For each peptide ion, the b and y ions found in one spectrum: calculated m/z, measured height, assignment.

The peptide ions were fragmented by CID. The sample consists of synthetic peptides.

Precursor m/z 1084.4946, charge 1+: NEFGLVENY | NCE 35
391.161 <8> (b3)
425.167 <6> (y3)
448.183 <10> (b4)
524.235 <15> (y4)
561.267 <45> (b5)
637.319 <7> (y5)
660.335 <100> (b6)
694.341 <18> (y6)
789.378 <50> (b7)
841.409 <83> (y7)
903.421 <67> (b8)
970.452 <6> (y8)

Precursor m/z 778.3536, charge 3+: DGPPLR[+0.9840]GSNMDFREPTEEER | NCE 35
304.162 <2> (y2)
480.245 <8> (b5)
523.249 <3> (y8^2)
596.783 <30> (y9^2)
637.330 <4> (b6)
654.297 <4> (y10^2)
719.817 <4> (y11^2)
760.347 <11> (y6)
820.354 <10> (y13^2)
848.865 <100> (y14^2)
889.390 <1> (y7)
927.408 <26> (y15^2)
983.950 <7> (y16^2)
1015.450 <2> (b18^2)
1026.467 <1> (b10)
1032.476 <29> (y17^2)
1079.971 <2> (b19^2)
1081.003 <2> (y18^2)
1141.494 <3> (b11)

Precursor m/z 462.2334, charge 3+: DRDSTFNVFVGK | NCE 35
147.113 <1> (y1)
204.134 <5> (y2)
225.639 <2> (y4^2)
275.173 <3> (y5^2)
288.125 <4> (b5^2)
303.203 <19> (y3)
332.195 <22> (y6^2)
361.659 <25> (b6^2)
387.162 <3> (b3)
405.729 <24> (y7^2)
418.680 <18> (b7^2)
450.271 <100> (y4)
456.253 <19> (y8^2)
468.215 <5> (b8^2)
474.194 <3> (b4)
541.749 <8> (b9^2)
549.340 <19> (y5)
557.282 <7> (y10^2)
575.242 <23> (b5)
591.283 <9> (b10^2)
619.794 <7> (b11^2)
635.333 <3> (y11^2)
663.382 <56> (y6)
722.310 <12> (b6)
810.451 <6> (y7)
836.353 <5> (b7)
935.422 <1> (b8)